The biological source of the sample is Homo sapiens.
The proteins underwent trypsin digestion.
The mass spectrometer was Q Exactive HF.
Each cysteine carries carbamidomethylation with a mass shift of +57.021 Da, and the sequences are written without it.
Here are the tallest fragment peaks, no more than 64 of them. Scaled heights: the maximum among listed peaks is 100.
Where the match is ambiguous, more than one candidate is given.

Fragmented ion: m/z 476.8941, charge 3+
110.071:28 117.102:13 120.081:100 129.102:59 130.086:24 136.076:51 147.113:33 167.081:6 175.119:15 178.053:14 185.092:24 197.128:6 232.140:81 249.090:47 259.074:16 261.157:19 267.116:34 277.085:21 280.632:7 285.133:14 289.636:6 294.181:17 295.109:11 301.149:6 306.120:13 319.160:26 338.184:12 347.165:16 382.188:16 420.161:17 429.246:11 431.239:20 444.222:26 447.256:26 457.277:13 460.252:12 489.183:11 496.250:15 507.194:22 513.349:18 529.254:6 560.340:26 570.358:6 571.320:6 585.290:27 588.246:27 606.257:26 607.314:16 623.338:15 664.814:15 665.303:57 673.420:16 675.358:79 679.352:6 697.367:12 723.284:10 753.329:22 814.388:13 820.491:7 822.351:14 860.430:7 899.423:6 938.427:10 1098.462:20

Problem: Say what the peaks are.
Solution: 175.119 [y1], 232.140 [y2], 347.165 [y3], 460.252 [y4], 607.314 [y5], 899.423 [y7], 585.290 [y9++], 665.303 [y10++], 822.351 [b6], 120.081 [immonium F], 136.076 [immonium Y]

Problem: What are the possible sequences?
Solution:
- VCNRYEFLN[+0.9840]GR (near certain)

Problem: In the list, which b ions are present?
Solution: b6.

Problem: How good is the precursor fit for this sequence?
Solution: A theoretical m/z of 476.8945 puts the error at -0.8 ppm.

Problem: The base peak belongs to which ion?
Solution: The m/z 120.081 peak is immonium F, meaning the immonium ion of phenylalanine.